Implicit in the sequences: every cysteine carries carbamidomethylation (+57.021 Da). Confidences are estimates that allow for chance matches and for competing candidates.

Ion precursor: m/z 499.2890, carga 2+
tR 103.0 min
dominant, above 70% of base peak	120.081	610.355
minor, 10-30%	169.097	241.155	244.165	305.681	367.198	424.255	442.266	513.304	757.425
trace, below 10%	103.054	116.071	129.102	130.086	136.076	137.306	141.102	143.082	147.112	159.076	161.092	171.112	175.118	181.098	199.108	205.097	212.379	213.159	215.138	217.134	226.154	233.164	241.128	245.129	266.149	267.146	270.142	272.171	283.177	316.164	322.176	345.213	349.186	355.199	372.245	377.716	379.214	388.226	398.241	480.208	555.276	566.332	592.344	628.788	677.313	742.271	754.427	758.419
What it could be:
1. [Formyl]-VIFPAPTPK (confidence 85%)
Modified residues: formylation on the N-terminus
Molecular formula: C49H76N10O12
Precursor mass error: -1.0 ppm
Explained intensity: 86%
Precursor neutral mass: 996.563 Da
Residues whose order the peaks leave open: V1-I2
Fragment assignments:
y_1 +K	147.11
y_2 +P	244.17
y_3 +T	345.21
y_4 +P	442.27
y_5 +A	513.30
y_6 +P	610.36
y_6++	305.68
y_7 +F	757.43
y_7++	379.21
b_2 +[Formyl]-VI	241.16
b_3 +F	388.23
y_1-H2O	129.10
y_1-NH3	130.09
y_2-H2O	226.15
y_4-H2O	424.26
y_6-H2O	592.34
a_2	213.16
internal PA-CO	141.10
internal PA	169.10
internal PT-CO	171.11
internal PT-H2O	181.10
internal PT	199.11
internal FP-CO	217.13
internal FP	245.13
internal PAP	266.15
internal APT	270.14
internal FPA	316.16
internal PAPT	367.20
imm(F)	120.08

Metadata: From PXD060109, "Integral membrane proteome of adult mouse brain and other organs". The sample is from Mus musculus. For digestion, trypsin was used.